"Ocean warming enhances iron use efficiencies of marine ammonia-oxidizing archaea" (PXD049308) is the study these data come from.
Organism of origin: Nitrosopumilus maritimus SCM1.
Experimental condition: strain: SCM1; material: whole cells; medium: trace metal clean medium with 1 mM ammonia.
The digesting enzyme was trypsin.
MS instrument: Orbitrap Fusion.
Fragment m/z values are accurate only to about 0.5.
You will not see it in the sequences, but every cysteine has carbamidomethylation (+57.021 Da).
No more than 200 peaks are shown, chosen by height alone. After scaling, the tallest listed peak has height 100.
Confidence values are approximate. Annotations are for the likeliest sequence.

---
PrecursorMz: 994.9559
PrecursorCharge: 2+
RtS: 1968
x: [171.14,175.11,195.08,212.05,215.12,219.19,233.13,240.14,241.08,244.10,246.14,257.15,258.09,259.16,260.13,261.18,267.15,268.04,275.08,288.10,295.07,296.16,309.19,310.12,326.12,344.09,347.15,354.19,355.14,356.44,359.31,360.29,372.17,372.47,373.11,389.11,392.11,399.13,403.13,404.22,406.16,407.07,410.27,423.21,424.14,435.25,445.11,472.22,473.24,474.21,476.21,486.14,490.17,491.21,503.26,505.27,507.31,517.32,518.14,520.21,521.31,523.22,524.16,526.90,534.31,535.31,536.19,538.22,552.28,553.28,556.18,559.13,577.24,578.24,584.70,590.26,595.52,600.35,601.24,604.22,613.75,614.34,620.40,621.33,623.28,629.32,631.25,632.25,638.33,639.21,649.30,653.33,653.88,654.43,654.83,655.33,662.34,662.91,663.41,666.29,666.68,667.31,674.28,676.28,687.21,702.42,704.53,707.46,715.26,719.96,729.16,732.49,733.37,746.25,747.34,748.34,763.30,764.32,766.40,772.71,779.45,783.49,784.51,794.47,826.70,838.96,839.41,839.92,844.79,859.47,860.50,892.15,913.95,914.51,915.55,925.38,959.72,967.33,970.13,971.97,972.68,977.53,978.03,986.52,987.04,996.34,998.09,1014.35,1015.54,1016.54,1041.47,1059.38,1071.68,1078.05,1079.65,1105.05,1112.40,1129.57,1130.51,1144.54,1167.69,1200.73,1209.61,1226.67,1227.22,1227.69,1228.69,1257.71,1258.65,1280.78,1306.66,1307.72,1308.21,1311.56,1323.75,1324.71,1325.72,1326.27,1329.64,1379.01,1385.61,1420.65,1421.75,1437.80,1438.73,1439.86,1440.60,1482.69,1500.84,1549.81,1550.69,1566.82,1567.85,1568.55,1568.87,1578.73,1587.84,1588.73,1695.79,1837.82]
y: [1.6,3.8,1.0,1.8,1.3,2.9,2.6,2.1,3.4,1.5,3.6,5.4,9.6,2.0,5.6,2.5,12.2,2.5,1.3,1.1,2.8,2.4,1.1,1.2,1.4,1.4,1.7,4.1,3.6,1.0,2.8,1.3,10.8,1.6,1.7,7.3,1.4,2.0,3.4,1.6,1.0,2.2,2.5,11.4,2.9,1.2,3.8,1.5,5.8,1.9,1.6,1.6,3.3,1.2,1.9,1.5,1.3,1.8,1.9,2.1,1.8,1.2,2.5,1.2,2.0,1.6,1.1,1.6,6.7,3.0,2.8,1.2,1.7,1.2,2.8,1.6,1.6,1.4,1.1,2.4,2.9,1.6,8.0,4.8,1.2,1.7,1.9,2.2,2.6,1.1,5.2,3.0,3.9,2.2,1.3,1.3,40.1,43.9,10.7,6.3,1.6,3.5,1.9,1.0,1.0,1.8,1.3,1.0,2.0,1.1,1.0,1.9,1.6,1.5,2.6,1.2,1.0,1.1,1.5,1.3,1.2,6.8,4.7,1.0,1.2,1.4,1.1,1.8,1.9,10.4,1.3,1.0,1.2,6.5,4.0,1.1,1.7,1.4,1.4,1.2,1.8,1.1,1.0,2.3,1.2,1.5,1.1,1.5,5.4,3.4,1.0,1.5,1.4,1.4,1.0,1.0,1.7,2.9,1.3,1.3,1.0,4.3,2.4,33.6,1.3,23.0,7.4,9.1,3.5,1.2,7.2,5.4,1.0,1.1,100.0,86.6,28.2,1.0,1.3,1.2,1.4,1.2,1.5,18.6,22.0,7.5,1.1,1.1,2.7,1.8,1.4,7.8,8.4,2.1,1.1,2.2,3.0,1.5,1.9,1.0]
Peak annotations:
| m/z | ion |
|---|---|
| 175.11 | y1 |
| 246.14 | y2 |
| 359.31 | y3 |
| 473.24 | y4 |
| 620.40 | y5 |
| 783.49 | y6 |
| 914.51 | y7 |
| 1015.54 | y8 |
| 1129.57 | y9 |
| 1226.67 | y10 |
| 1323.75 | y11 |
| 662.34 | y11++ |
| 1437.80 | y12 |
| 1566.82 | y13 |
| 295.07 | b2 |
| 423.21 | b3 |
| 552.28 | b4 |
| 666.29 | b5 |
| 1209.61 | y10-NH3 |
| 1306.66 | y11-NH3 |
| 649.30 | b5-NH3 |
| 267.15 | a2 |
| 638.33 | a5 |
| 424.14 | b3 13C |
| 474.21 | y4 13C |
| 553.28 | b4 13C |
| 915.55 | y7 13C |
| 1016.54 | y8 13C |
| 1130.51 | y9 13C |
| 1307.72 | y11-NH3 13C |
| 1324.71 | y11 13C |
| 1567.85 | y13 13C |
Interpretation: YMQENPPNTMYFNLAR
Chance of being right: 0.99
Mods: none | Chemical formula: C88H129N23O26S2 | Calculated mass: 1987.8921 Da | Matched intensity: 47% | Cleavages seen: 14 of 15 | From protein: Serine--pyruvate transaminase (Nmar_1731, A9A2V0) | Species: Nitrosopumilus maritimus | Order not shown by the fragments: Y1-M2